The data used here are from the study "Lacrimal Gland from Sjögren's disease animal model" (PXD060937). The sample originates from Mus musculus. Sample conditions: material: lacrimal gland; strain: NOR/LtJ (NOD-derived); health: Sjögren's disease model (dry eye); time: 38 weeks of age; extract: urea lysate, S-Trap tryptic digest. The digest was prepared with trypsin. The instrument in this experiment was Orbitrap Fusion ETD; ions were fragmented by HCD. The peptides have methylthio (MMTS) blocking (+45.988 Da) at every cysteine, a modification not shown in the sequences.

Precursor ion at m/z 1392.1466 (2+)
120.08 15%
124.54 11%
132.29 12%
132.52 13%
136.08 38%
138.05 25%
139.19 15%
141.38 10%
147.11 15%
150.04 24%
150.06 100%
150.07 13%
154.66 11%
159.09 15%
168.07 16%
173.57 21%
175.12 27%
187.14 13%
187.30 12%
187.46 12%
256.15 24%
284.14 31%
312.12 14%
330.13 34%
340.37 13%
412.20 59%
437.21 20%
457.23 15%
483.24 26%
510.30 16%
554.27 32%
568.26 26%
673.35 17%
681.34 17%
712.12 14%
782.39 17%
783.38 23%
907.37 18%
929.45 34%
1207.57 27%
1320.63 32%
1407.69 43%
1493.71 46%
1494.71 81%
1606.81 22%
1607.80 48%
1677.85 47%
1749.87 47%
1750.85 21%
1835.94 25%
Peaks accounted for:
120.08: Imm-F
136.08: Imm-Y
159.09: Imm-W
175.12: y1+
312.12: b3-H2O+
330.13: b3+
412.20: PWQ internal
437.21: y3+
483.24: PWQA internal
554.27: PWQAA internal
568.26: y4+
681.34: y5+
782.39: y6+
907.37: b7+
929.45: y7+
1493.71: y12+
1494.71: y12+ 13C
1606.81: y13+
1677.85: y14+
Peptide candidates:
  EAEYMPWQAALSSLNYFTLMFDR [99%]
PTMs: none; Error: +0.6 ppm; Intensity explained: 45%; Bond coverage: 11 of 22; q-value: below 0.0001; Measured neutral mass: 2782.279 Da; Residues the ladder does not order: E1-E3, Y4-W7, Q8-A9, S12-Y16, F21-D22